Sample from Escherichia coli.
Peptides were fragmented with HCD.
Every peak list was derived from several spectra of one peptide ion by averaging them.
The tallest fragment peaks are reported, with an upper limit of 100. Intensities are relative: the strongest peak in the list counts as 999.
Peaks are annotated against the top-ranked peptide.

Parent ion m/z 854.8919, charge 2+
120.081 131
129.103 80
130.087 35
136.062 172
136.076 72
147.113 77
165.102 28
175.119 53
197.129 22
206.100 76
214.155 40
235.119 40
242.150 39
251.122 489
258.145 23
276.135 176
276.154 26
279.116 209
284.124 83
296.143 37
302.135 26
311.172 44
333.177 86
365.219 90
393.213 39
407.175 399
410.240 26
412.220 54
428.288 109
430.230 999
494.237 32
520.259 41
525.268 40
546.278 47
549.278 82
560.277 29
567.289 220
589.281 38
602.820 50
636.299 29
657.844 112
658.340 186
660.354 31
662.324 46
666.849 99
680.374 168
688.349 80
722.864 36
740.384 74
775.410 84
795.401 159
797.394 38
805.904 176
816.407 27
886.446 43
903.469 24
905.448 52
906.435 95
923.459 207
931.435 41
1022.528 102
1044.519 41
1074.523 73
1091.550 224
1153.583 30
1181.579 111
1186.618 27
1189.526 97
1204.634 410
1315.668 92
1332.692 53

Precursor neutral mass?
Result 1707.769 Da; calc: (m/z − 1.00728) × 2.

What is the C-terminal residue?
K = lysine.

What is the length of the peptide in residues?
14 residues in total.

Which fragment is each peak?
y4 430.23 | a2 251.12 | y11-H3PO4 1204.63 | b3 407.18 | y10-H3PO4 1091.55 | y5 567.29 | b2 279.12 | y8 923.46 | precursor-H3PO4^2+ 805.90 | int FQ 276.14 | y6 680.37 | y7 795.40 | imm. F 120.08 | b10-H3PO4 1181.58 | y9 1022.53 | y12-H3PO4^2+ 666.85 | y10 1189.53 | y8-NH3 906.44 | y3 333.18 | int PGE 284.12 | y5-H2O 549.28 | y1-H2O 129.10 | b6-H3PO4 688.35 | y1 147.11 | y13-H3PO4^2+ 740.38 | y4-H2O 412.22 | y12-H3PO4 1332.69 | y8-H2O 905.45 | y11-H3PO4^2+ 602.82 | y10-H3PO4^2+ 546.28 | b9-H3PO4 1044.52 | b8-H3PO4 931.44 | b4 520.26 | int QL-CO 214.16 | int HP 235.12 | int QL 242.15 | b5-H3PO4 589.28 | y1-NH3 130.09 | int QDIH 494.24 | b7-H3PO4 816.41 | y2 276.15 | y2-H2O 258.15

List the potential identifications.
MFQLS(+79.97)VQDIHPGEK (99%)

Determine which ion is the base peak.
The identity of the m/z 430.230 peak is y4: the last 4 residues (PGEK), charge 1+.